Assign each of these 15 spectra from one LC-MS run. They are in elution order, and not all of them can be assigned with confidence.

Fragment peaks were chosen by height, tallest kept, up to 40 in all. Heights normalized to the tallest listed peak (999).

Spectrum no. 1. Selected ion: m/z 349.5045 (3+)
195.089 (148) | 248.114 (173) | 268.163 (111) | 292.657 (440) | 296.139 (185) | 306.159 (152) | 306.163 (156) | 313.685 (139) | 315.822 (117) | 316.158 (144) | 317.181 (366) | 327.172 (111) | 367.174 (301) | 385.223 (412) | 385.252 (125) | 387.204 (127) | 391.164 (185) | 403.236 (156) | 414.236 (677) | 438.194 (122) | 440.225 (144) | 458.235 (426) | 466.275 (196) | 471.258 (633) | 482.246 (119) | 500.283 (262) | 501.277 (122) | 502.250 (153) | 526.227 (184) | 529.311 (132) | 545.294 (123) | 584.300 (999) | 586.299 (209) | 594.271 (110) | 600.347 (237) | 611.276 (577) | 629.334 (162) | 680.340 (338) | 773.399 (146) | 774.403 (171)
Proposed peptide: ASDGSYYKR, very likely
Modifications: none; Calculated monoisotopic mass: 1045.4829 Da; Cleavages seen: 3 of 8; Order not fixed by the main ion series: A1-D3, G4-S5, Y7-R9
Ion assignments: 466.275 y3; 629.334 y4; 773.399 y6; 387.204 y6^2+

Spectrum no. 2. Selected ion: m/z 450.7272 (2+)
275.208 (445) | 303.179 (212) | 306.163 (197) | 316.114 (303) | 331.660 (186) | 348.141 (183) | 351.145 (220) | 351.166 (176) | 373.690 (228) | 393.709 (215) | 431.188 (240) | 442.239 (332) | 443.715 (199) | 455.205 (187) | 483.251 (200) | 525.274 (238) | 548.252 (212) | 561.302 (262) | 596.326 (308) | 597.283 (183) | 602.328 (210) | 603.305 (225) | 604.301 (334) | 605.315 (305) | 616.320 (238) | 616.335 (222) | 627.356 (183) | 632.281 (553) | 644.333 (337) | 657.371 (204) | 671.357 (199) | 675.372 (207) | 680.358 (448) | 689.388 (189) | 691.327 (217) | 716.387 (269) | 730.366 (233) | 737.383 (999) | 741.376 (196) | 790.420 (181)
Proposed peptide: YGEEFKK, very likely
Modifications: none; Calculated monoisotopic mass: 899.4389 Da; Cleavages seen: 3 of 6; Taxon: Phocaeicola dorei; Order not fixed by the main ion series: E3-F5
Ion assignments: 275.208 y2; 680.358 y5; 737.383 y6

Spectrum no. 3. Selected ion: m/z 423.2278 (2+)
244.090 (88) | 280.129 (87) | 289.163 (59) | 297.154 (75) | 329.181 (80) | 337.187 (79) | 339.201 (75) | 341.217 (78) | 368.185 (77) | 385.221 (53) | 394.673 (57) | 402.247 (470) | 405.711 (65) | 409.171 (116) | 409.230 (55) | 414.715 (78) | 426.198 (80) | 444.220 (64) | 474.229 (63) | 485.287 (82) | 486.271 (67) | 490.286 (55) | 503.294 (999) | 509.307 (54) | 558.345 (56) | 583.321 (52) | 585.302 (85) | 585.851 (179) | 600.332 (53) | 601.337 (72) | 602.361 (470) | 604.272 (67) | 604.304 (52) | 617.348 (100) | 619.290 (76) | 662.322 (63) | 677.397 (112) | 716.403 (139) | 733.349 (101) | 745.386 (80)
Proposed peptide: ENVTINR, near certain
Modifications: none; Calculated monoisotopic mass: 844.4403 Da; Cleavages seen: 5 of 6; Taxon: Phocaeicola dorei; Order not fixed by the main ion series: N6-R7
Ion assignments: 289.163 y2; 402.247 y3; 503.294 y4; 602.361 y5; 716.403 y6; 244.090 b2; 385.221 y3-NH3; 485.287 y4-H2O; 486.271 y4-NH3; 426.198 b4-H2O; 414.715 parent-NH3^2+; 329.181 int(TIN)

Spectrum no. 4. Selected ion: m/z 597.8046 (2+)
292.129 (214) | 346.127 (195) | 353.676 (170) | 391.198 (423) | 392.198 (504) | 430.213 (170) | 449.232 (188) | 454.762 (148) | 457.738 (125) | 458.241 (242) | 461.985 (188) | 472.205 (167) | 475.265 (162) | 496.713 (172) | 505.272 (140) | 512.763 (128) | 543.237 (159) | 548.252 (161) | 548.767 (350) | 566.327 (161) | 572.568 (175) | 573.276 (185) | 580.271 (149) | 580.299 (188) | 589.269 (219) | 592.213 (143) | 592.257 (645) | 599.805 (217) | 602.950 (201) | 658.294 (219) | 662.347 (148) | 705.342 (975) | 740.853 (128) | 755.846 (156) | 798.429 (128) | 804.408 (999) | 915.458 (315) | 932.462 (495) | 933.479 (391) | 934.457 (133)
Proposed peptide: VYQVLNDESK, very likely
Modifications: none; Calculated monoisotopic mass: 1193.5928 Da; Cleavages seen: 4 of 9; Order not fixed by the main ion series: V1-Y2, N6-K10
Ion assignments: 592.257 y5; 705.342 y6; 804.408 y7; 932.462 y8; 391.198 b3; 472.205 int(LNDE)

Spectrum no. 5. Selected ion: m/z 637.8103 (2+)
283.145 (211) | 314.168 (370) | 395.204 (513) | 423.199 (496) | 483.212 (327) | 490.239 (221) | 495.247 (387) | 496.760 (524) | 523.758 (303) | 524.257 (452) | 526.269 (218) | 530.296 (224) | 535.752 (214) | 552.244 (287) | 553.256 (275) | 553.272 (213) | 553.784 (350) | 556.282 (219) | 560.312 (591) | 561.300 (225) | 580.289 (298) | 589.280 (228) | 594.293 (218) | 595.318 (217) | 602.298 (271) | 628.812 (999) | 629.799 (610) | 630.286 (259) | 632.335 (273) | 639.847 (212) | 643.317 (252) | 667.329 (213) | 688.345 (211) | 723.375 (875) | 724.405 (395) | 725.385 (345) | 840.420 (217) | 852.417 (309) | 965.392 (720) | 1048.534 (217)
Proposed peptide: DLGHEYGAVTGR, near certain
Modifications: none; Calculated monoisotopic mass: 1273.6051 Da; Cleavages seen: 6 of 11; Taxon: Phocaeicola dorei; Order not fixed by the main ion series: G7-R12
Ion assignments: 560.312 y6; 723.375 y7; 852.417 y8; 495.247 y9^2+; 523.758 y10^2+; 580.289 y11^2+; 423.199 b4; 552.244 b5; 395.204 a4; 628.812 parent-H2O^2+

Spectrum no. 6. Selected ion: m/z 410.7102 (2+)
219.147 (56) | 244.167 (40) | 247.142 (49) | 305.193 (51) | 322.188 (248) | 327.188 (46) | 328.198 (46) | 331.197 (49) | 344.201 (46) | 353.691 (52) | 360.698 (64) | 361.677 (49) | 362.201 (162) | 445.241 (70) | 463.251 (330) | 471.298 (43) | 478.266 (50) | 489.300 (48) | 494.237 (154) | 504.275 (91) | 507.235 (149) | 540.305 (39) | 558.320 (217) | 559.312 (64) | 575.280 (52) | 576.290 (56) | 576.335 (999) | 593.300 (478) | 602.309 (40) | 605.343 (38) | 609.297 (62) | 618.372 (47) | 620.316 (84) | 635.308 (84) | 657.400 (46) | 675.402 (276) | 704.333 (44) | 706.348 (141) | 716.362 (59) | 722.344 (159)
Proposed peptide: NIDFSPK, very likely
Modifications: none; Calculated monoisotopic mass: 819.4127 Da; Cleavages seen: 5 of 6; Order not fixed by the main ion series: P6-K7
Ion assignments: 244.167 y2; 331.197 y3; 478.266 y4; 593.300 y5; 353.691 y6^2+; 575.280 y5-H2O

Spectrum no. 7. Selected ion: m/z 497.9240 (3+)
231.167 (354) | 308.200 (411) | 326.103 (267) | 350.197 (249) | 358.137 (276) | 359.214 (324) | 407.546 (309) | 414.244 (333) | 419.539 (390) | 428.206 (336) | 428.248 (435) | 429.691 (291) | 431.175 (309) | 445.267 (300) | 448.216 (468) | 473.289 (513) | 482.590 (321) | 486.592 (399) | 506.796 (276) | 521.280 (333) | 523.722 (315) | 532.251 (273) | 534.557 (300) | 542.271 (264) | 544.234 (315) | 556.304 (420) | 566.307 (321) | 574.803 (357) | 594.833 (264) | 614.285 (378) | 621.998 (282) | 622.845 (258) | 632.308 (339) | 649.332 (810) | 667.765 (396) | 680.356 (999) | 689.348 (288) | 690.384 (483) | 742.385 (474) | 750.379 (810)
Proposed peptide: KGELQWTQYPNK, very likely
Modifications: none; Calculated monoisotopic mass: 1490.7518 Da; Cleavages seen: 5 of 11; Order not fixed by the main ion series: K1-L4, Y9-K12
Ion assignments: 521.280 y4; 649.332 y5; 750.379 y6; 428.248 b4; 556.304 b5; 742.385 b6; 632.308 y5-NH3

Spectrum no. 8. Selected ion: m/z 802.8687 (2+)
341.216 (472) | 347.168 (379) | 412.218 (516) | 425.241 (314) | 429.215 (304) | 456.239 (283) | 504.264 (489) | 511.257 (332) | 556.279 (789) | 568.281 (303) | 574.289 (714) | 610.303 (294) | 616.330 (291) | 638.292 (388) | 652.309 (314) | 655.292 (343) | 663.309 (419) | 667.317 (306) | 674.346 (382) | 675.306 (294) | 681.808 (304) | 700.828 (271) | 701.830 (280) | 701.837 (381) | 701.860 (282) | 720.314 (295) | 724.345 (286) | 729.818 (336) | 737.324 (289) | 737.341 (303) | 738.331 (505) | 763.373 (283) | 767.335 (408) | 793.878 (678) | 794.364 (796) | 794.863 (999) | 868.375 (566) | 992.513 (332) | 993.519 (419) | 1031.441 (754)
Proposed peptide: MLETVYTEYQGDR, very likely
Modifications: none; Calculated monoisotopic mass: 1603.7188 Da; Cleavages seen: 5 of 12; Order not fixed by the main ion series: M1-V5, Y9-Q10, G11-R13
Ion assignments: 347.168 y3; 638.292 y5; 767.335 y6; 868.375 y7; 1031.441 y8; 574.289 b5; 737.341 b6; 556.279 b5-H2O; 794.364 parent-NH3^2+; 794.863 parent-NH3^2+ isotope

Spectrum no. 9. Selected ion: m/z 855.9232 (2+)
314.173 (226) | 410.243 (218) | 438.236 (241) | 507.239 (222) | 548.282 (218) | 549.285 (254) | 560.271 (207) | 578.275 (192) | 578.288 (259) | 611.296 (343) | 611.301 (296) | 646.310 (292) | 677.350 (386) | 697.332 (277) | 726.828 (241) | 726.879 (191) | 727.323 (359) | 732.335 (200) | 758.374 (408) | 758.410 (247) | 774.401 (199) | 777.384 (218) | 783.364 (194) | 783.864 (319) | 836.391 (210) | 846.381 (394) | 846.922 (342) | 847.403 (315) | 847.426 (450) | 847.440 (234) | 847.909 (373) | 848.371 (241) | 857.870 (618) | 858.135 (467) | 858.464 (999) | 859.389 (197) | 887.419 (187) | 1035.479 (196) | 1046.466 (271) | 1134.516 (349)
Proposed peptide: YLETAVFEPTNAEAR, near certain
Modifications: none; Calculated monoisotopic mass: 1709.8261 Da; Cleavages seen: 7 of 14; Order not fixed by the main ion series: L2-T4, P9-T10, N11-R15
Ion assignments: 560.271 y5; 758.374 y7; 887.419 y8; 774.401 y14^2+; 507.239 b4; 578.288 b5; 677.350 b6; 846.922 parent-H2O^2+; 847.403 parent-NH3^2+; 847.426 parent-H2O^2+ isotope; 847.909 parent-NH3^2+ isotope

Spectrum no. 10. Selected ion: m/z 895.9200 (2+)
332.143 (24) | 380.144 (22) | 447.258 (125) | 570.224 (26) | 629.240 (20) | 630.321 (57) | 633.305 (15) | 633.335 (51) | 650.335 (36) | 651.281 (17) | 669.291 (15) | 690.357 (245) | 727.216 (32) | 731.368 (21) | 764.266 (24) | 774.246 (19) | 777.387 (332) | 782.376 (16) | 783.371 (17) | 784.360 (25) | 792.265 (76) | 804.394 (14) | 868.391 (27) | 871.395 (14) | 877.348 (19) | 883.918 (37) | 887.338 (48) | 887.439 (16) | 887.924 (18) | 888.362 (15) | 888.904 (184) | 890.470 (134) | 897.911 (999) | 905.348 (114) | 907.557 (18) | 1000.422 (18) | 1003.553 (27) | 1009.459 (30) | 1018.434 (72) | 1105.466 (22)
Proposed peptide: FGDSYVLDYTPAESAR, very likely
Modifications: none; Calculated monoisotopic mass: 1789.8159 Da; Cleavages seen: 5 of 15; Taxon: Phocaeicola dorei; Order not fixed by the main ion series: F1-Y5, D8-Y9, P11-R16
Ion assignments: 630.321 y6; 731.368 y7; 1009.459 y9; 570.224 b5; 669.291 b6; 782.376 b7; 651.281 b6-H2O

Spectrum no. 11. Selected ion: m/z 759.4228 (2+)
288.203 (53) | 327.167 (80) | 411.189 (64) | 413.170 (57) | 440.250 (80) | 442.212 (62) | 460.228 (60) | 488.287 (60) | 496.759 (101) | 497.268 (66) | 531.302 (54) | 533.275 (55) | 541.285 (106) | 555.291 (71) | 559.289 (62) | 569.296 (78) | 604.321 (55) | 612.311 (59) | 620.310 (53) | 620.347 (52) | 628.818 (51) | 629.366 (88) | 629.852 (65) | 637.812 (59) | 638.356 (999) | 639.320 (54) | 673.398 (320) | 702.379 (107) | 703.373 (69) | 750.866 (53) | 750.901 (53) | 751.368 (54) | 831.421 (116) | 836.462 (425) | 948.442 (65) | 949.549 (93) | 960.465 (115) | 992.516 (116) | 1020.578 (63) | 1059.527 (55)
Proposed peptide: EIPASALYGVQTLR, very likely
Modifications: none; Calculated monoisotopic mass: 1516.8249 Da; Cleavages seen: 6 of 13; Order not fixed by the main ion series: E1-I2, P3-S5, G9-T12, L13-R14
Ion assignments: 288.203 y2; 673.398 y6; 836.462 y7; 949.549 y8; 1020.578 y9; 638.356 y12^2+; 569.296 b6; 750.901 parent-NH3^2+; 327.167 int(PASA); 440.250 int(PASAL)

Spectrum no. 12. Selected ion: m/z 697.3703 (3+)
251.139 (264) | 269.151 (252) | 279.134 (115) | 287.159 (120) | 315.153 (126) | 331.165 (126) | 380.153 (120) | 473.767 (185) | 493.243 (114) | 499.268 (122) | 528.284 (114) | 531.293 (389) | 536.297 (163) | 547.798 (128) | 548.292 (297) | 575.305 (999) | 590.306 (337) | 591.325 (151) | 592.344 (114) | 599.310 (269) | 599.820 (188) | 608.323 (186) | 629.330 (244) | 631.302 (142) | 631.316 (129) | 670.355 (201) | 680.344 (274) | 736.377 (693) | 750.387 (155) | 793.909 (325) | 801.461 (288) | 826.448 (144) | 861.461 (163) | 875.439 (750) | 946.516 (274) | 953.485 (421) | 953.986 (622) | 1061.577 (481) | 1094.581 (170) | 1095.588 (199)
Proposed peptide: ALGVYSEIYPHDITAAELK, very likely
Modifications: none; Calculated monoisotopic mass: 2089.0732 Da; Cleavages seen: 7 of 18; Order not fixed by the main ion series: A1-L2, G3-V4, E7-I8, H11-K19
Ion assignments: 499.268 y9^2+; 1094.581 y10; 547.798 y10^2+; 629.330 y11^2+; 750.387 y13^2+; 793.909 y14^2+; 875.439 y15^2+; 953.485 y17^2+; 591.325 b6; 953.986 y17^2+ isotope; 1095.588 y10 isotope

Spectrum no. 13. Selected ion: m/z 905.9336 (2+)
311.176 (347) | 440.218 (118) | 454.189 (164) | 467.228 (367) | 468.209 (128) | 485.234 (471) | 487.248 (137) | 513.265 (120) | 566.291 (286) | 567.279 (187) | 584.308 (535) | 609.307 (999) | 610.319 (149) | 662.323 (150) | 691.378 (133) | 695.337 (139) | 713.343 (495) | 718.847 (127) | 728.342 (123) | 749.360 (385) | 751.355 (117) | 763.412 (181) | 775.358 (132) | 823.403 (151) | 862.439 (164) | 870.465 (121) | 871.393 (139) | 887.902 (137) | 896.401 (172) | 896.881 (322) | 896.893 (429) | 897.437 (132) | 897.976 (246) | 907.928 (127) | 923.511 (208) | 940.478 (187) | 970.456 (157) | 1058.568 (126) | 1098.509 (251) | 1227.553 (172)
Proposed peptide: EGGIQVEGAVMMPAYMK, very likely
Modifications: none; Calculated monoisotopic mass: 1809.8463 Da; Cleavages seen: 6 of 16; Taxon: Phocaeicola dorei; Order not fixed by the main ion series: E1-Q5, G8-A9, P13-K17
Ion assignments: 609.307 y5; 871.393 y7; 970.456 y8; 1098.509 y10; 1227.553 y11; 485.234 b5; 584.308 b6; 713.343 b7; 940.478 b10; 718.847 y13-H2O^2+; 467.228 b5-H2O; 468.209 b5-NH3; 566.291 b6-H2O; 567.279 b6-NH3; 695.337 b7-H2O; 823.403 b9-H2O

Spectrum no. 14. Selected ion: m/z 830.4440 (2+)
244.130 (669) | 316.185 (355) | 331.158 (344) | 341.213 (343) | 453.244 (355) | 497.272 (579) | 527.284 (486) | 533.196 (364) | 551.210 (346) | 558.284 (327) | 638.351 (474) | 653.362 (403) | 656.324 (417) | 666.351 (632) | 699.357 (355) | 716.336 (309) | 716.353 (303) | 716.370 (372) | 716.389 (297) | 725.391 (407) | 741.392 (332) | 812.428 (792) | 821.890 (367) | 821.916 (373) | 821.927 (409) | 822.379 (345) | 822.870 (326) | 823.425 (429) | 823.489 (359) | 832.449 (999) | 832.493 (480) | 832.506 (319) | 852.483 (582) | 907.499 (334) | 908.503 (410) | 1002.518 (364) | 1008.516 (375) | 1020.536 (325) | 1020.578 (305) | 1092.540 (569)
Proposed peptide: DGPELQLQLQSIYR, toss-up
Ion assignments: 666.351 y5; 907.499 y7; 1020.578 y8; 821.927 parent-NH3^2+

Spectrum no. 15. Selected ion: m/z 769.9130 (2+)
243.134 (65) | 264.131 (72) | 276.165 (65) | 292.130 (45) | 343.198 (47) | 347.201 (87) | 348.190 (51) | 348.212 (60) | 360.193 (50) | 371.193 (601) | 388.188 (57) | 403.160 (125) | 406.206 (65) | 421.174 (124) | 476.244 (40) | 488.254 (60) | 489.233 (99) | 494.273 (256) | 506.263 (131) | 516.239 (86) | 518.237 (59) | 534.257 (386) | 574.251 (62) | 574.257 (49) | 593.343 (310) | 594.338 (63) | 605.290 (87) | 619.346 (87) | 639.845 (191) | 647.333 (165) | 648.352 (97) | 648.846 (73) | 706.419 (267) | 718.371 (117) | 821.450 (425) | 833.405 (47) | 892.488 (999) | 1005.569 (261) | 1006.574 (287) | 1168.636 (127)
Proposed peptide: IEQYIADIVFATR, near certain
Modifications: none; Calculated monoisotopic mass: 1537.8140 Da; Cleavages seen: 10 of 12; Order not fixed by the main ion series: I1-E2, T12-R13
Ion assignments: 276.165 y2; 347.201 y3; 494.273 y4; 593.343 y5; 706.419 y6; 821.450 y7; 892.488 y8; 1005.569 y9; 1168.636 y10; 648.846 y11^2+; 243.134 b2; 371.193 b3; 534.257 b4; 647.333 b5; 718.371 b6; 833.405 b7; 639.845 y11-H2O^2+; 516.239 b4-H2O; 343.198 a3; 506.263 a4; 619.346 a5; 292.130 int(QY); 348.190 int(YIA); 403.160 int(EQY-H2O); 421.174 int(EQY); 1006.574 y9 isotope

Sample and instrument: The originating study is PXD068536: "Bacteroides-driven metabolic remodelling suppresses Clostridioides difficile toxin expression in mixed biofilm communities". Sample from Phocaeicola dorei CL02T00C15. The study asks how Bacteroides species change Clostridioides difficile toxin expression in mixed biofilms. Proteomics compares Phocaeicola (Bacteroides) dorei biofilms grown alone with biofilms co-cultured with C. difficile, three biological replicates each. Conditions of this sample: strain: CL02T00C15; medium: SAB+ broth. Enzymatic digestion was performed using trypsin. Measurements were performed with timsTOF Pro as the instrument.